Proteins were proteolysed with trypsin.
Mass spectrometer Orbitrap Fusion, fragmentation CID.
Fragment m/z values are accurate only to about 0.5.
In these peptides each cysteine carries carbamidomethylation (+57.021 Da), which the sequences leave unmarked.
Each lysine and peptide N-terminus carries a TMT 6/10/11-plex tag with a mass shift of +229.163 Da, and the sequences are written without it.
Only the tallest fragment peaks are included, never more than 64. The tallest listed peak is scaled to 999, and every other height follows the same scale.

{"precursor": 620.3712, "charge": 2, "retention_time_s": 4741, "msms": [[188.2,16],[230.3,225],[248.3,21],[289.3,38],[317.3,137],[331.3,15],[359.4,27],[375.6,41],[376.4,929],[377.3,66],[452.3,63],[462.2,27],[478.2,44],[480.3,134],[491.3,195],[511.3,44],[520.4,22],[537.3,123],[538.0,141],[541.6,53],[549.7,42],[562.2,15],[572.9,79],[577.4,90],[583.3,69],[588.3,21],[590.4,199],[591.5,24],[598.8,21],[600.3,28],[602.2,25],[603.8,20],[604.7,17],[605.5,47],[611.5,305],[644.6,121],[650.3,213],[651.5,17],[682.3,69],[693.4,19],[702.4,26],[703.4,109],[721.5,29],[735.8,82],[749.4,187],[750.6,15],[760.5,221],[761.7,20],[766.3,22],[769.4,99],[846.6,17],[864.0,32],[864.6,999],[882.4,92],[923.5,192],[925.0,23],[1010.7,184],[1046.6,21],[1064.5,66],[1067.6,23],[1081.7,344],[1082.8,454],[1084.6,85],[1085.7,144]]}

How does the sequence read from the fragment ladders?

Precursor neutral mass is 1238.728 Da (m/z 620.3712, charge state 2+).

Here is the y series, read from the C-terminus and starting from water plus a proton (19.018):
y1 376.4: +357.4 = K(+229.16)
y2 491.3: +114.9 = D
y3 590.4: +99.1 = V
y4 703.4: +113.0 = L/I
y5 760.5: +57.1 = G
y6 923.5: +163.0 = Y
Going from the last y ion to the whole peptide (MH+): 316.2 = S with the terminal +229.16

b-ion ladder, read starting at the N-terminus, from a single proton (1.007):
b1 317.3: +316.3 = S with the terminal +229.16
b2 480.3: +163.0 = Y
b3 537.3: +57.0 = G
b4 650.3: +113.0 = L/I
b5 749.4: +99.1 = V
b6 864.6: +115.2 = D
Step from the final b ion to the whole peptide (MH+ - H2O): 357.1 = K(+229.16)

The peptide matched here is SYGLVDK; its mass is calculated as 1238.728 Da. The mass differences alone cannot distinguish L from I.

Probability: 0.99
Matched peaks: a1 = 289.3 | b1 = 317.3 | y1 = 376.4 | y1 iso1 = 377.3 | a2 = 452.3 | b2 = 480.3 | y2 = 491.3 | b3 = 537.3 | y3 = 590.4 | y3 iso1 = 591.5 | p-H2O++ = 611.5 | b4 = 650.3 | b4 iso1 = 651.5 | y4 = 703.4 | a5 = 721.5 | b5 = 749.4 | b5 iso1 = 750.6 | y5 = 760.5 | y5 iso1 = 761.7 | b6 = 864.6 | y6 = 923.5